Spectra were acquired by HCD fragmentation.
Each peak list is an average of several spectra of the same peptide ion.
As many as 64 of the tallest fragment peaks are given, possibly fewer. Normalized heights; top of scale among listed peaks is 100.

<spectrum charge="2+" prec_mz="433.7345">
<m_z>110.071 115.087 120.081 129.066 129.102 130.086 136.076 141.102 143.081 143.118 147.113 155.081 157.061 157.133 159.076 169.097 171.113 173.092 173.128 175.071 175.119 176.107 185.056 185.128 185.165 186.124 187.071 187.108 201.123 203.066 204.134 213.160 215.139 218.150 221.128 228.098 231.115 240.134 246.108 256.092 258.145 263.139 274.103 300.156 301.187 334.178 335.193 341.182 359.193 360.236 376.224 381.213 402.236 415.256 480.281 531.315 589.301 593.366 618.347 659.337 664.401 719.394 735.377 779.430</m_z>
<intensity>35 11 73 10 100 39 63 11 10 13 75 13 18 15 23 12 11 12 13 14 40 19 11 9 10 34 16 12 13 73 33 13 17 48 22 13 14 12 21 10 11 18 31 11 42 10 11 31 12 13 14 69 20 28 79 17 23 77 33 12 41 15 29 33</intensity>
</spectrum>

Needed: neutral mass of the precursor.
Subtract 1.00728 from the m/z and multiply the result by 2: 865.454 Da.

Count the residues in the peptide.
Number of residues: 8.

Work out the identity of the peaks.
147.113,y1 +K
218.150,y2 +A
381.213,y3 +Y
480.281,y4 +V
593.366,y5 +I
664.401,y6 +A
779.430,y7 +N[+0.9840]
203.066,b2 +SN[+0.9840]
274.103,b3 +A
129.102,y1-18
130.086,y1-17
201.123,y2-17
185.056,b2-18
256.092,b3-18
175.071,a2
246.108,a3
157.133,int. AI-28
159.076,int. N[+0.9840]A-28
185.128,int. AI
185.165,int. IV-28
187.071,int. N[+0.9840]A
213.160,int. IV
263.139,int. VY
300.156,int. N[+0.9840]AI
334.178,int. VYA
376.224,int. IVY
136.076,Y immonium

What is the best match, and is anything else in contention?
SN[+0.9840]AIVYAK - 0.99

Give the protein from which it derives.
Bifunctional purine biosynthesis protein PurH (purH, P15639), residues 429 to 436.

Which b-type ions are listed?
b2 and b3.